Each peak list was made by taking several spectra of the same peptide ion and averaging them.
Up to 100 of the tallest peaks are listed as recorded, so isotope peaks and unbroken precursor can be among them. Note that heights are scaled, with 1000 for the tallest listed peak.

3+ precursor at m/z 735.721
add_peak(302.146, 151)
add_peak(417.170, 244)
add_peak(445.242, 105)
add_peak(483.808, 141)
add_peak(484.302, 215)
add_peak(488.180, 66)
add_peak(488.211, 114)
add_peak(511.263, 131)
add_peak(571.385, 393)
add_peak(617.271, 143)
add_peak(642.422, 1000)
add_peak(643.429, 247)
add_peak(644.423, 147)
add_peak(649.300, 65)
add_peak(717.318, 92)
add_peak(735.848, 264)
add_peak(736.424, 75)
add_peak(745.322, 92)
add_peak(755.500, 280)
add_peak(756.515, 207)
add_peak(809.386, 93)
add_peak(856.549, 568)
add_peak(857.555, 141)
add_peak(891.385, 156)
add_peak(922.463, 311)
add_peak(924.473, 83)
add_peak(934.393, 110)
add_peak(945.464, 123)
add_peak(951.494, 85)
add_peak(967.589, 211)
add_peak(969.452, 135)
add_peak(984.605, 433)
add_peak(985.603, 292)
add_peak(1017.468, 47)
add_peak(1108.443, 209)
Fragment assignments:
* 417.170 = b3
* 483.808 = y9-18^2+
* 488.211 = b4
* 571.385 = y5
* 642.422 = y6
* 643.429 = y6 isotope
* 644.423 = y6 2nd isotope
* 745.322 = b6-18
* 755.500 = y7
* 756.515 = y7 isotope
* 856.549 = y8
* 857.555 = y8 isotope
* 891.385 = b7
* 967.589 = y9-17
* 984.605 = y9
* 985.603 = y9 isotope
* 1108.443 = b9
Likeliest peptide: TWEAQFQC[Carbamidomethyl]GIQTIALIAVR (99%)
Mods: carbamidomethylation on C8
Elemental formula: C99H157N27O28S
Calculated mass: 2204.1412 Da
Explained intensity: 68%
Bonds covered: 9 of 18

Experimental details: Sample from Zea mays. Fragmentation = CID.